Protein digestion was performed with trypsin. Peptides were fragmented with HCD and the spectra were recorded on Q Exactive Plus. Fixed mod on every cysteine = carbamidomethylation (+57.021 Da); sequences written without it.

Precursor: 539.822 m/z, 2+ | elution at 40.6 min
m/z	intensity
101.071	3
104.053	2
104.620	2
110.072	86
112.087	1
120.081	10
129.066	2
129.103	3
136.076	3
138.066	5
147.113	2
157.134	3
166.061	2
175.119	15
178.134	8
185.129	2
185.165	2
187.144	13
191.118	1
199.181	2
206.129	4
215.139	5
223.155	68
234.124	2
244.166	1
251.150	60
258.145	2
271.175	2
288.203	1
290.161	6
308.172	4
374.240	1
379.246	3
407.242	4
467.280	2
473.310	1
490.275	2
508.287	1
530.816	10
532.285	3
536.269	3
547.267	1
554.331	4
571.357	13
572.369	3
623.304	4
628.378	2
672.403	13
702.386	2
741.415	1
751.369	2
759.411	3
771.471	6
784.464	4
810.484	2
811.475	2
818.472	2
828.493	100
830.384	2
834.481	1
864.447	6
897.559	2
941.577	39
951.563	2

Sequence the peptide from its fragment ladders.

From precursor m/z 539.822 and charge 2+, the neutral mass comes to 1077.629 Da.

y series | from C-terminus | start H2O + H+ (19.018):
y1 175.119: +156.101 = R
y2 288.203: +113.084 = L/I
y 571.357: +283.154 = an unread stretch
y 672.403: +101.046 = T
y 771.471: +99.068 = V
y 828.493: +57.022 = G
y 941.577: +113.084 = L/I
Step from the last y ion to MH+: 137.06 = H

b series, N-terminal residue first, counted from a proton (1.007):
b2 251.150: +250.143 = tentatively H + L/I, order unknown
b3 308.172: +57.022 = G
b4 407.242: +99.070 = V
b5 508.287: +101.045 = T

Putting the steps together: HLGVT(283.154 Da)LR. This is not a full sequence. Leu and Ile weigh the same, so both are written L.

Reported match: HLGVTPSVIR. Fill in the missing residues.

Gap 283.154 -> PSV (283.153)
The whole peptide comes to 1077.629 Da, against 1077.629 measured.

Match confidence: 0.99
Matched peaks:
| m/z | ion |
|---|---|
| 175.119 | y1 |
| 288.203 | y2 |
| 571.357 | y5 |
| 672.403 | y6 |
| 771.471 | y7 |
| 828.493 | y8 |
| 941.577 | y9 |
| 251.150 | b2 |
| 308.172 | b3 |
| 407.242 | b4 |
| 508.287 | b5 |
| 271.175 | y2-NH3 |
| 554.331 | y5-NH3 |
| 810.484 | y8-H2O |
| 811.475 | y8-NH3 |
| 290.161 | b3-H2O |
| 490.275 | b5-H2O |
| 223.155 | a2 |
| 379.246 | a4 |
| 530.816 | prec-H2O++ |
| 258.145 | internal GVT |
| 110.072 | imm(H) |
| 112.087 | imm(R-NH3) |